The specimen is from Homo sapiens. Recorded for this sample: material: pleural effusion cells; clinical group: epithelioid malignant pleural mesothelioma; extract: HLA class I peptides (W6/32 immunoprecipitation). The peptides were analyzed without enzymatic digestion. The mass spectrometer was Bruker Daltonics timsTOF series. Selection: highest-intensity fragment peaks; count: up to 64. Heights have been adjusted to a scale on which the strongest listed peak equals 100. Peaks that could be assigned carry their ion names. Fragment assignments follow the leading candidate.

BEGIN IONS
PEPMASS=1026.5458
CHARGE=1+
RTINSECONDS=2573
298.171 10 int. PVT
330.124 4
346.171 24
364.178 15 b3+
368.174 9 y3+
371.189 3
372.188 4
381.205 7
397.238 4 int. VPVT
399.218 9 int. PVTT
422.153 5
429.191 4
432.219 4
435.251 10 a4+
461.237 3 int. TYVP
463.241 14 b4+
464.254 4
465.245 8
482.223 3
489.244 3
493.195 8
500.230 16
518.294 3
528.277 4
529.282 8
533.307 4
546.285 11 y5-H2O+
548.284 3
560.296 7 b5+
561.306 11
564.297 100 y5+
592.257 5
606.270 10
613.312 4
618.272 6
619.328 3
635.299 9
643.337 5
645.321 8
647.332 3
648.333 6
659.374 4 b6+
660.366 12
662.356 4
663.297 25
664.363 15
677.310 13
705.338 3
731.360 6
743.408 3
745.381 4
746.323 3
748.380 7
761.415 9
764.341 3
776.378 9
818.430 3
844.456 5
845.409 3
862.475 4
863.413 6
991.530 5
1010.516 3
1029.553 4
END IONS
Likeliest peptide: VTYVPVTTF
Estimated confidence: confident
Runners-up: none
Modified residues: none
Calculated monoisotopic mass: 1025.5433 Da
Matched intensity: 36%
Bond coverage: 4 of 8
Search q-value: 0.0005
Protein match: Large ribosomal subunit protein eL31 (RPL31, P62899)
Protein's organism: Homo sapiens
Neutral mass: 1025.539 Da
Residues the ladder does not order: V1-Y3, T7-F9